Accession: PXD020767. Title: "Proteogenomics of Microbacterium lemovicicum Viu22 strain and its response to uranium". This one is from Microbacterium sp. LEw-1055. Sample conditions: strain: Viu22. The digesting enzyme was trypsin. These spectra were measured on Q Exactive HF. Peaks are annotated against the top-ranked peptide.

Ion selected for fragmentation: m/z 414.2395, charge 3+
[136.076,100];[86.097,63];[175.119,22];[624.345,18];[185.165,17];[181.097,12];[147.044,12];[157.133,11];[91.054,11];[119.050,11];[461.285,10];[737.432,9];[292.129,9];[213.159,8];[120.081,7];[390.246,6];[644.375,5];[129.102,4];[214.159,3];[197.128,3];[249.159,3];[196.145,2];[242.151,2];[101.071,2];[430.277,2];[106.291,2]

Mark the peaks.
175.119 y1, 390.246 y3, 461.285 y4, 624.345 y5, 737.432 y6, 292.129 b2, 185.165 LV-CO internal, 213.159 LV internal, 242.151 QL internal, 86.097 immonium L/I, 101.071 immonium Q, 136.076 immonium Y

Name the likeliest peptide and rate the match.
YQLVIYASKR - 99%

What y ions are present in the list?
y1, y3, y4, y5 and y6.

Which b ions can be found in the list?
b2.